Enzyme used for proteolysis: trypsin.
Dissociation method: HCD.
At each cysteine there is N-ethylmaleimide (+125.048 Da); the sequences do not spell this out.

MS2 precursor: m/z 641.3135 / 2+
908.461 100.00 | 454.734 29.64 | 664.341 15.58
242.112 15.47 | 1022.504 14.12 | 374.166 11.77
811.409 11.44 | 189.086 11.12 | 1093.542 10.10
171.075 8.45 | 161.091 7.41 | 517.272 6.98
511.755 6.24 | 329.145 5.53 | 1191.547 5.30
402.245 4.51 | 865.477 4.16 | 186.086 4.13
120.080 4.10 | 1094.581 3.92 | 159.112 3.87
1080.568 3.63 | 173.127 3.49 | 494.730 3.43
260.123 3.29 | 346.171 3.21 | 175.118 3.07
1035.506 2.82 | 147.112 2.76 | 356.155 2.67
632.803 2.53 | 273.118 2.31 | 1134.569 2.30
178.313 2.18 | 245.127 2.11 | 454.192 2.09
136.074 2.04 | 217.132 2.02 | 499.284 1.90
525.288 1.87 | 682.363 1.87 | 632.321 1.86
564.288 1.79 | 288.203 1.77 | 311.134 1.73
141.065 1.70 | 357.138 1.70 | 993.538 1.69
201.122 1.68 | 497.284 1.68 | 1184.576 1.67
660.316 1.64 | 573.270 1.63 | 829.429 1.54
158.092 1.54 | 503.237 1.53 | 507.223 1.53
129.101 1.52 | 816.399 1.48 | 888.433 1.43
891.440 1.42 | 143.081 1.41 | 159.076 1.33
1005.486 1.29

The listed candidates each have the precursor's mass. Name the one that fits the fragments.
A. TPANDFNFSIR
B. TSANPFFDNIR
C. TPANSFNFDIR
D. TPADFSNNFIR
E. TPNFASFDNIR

Answer: B, TSANPFFDNIR.

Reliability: very high
Assigned peaks:
908.461: y7
454.734: y7(2+)
664.341: y5
242.112: b3-H2O
1022.504: y8
374.166: b4
811.409: y6
189.086: b2
1093.542: y9
171.075: b2-H2O
161.091: a2
517.272: y4
511.755: y8(2+)
402.245: y3
186.086: internal AN
120.080: imm(F)
260.123: b3
346.171: a4
175.118: y1
356.155: b4-H2O
632.803: parent-NH3(2+)
273.118: internal SAN
245.127: internal PF
454.192: b5-NH3
217.132: internal PF-CO
288.203: y2
141.065: internal SA-H2O
357.138: b4-NH3
158.092: y1-NH3
503.237: y8-NH3(2+)
507.223: internal PFFD
891.440: y7-NH3
159.076: internal SA
1005.486: y8-NH3